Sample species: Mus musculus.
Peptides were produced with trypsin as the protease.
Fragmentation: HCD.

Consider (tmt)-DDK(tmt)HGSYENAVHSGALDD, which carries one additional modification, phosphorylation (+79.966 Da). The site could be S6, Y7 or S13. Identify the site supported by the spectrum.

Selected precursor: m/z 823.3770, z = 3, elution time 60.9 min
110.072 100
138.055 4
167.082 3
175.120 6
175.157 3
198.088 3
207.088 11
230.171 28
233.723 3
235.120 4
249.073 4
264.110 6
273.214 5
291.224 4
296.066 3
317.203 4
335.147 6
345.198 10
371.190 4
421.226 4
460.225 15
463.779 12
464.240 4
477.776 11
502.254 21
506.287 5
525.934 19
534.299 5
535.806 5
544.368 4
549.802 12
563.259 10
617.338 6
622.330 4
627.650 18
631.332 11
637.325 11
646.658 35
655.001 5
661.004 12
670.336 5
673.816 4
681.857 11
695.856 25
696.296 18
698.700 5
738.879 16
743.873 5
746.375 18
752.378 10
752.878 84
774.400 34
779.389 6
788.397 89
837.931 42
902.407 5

Judged by b9++ at 752.878, b10++ at 788.397 and b11++ at 837.931, the fit is to S13 and not to Y7. S13 fits b9++ at 752.878, b10++ at 788.397 and b11++ at 837.931; the alternative, S6, fails to. Site = S13; peptide = (tmt)-DDK(tmt)HGSYENAVHS(ph)GALDD.

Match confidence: very high
Assignments:
249.073,y2
345.198,b1
460.225,b2
477.776,b4++
506.287,b5++
549.802,b6++
631.332,b7++
695.856,b8++
752.878,b9++
788.397,b10++
837.931,b11++
696.296,y7-H3PO4
622.330,b7-H2O++
743.873,b9-H2O++
779.389,b10-H2O++
317.203,a1
296.066,int S(ph)GA
110.072,imm. H
230.171,intact tag